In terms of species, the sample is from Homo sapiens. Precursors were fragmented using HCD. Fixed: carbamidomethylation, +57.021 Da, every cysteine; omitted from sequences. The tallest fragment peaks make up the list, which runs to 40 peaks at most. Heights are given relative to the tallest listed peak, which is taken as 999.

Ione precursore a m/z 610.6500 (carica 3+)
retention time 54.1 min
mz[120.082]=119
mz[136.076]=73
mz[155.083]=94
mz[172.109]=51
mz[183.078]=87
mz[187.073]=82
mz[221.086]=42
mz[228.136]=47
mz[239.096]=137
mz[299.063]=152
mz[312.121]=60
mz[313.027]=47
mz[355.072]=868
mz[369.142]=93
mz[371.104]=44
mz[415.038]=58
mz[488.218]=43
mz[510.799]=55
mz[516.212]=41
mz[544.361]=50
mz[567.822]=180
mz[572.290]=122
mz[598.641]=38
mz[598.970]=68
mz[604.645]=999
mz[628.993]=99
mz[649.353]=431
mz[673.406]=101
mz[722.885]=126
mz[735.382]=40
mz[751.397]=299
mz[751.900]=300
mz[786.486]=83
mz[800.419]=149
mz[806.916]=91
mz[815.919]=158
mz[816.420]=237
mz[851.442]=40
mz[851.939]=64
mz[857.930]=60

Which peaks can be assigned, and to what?
* 544.36 = y4
* 673.41 = y5 +E
* 786.49 = y6 +L
* 510.80 = y8++ +SF
* 567.82 = y9++ +N
* 649.35 = y10++ +Y
* 722.89 = y11++ +F
* 751.40 = y12++ +G
* 815.92 = y13++ +E
* 851.44 = y14++ +A
* 806.92 = y13-H2O++
* 183.08 = b2-NH3
* 312.12 = b3-NH3
* 369.14 = b4-NH3
* 516.21 = b5-NH3
* 172.11 = a2
* 604.65 = prec-H2O+++
* 187.07 = internal EG
* 120.08 = Imm-F
* 136.08 = Imm-Y
* 751.90 = y12++ M+1
* 816.42 = y13++ M+1
* 851.94 = y14++ M+1

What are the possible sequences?
  QAEGFYNSFLEQLRK (99%)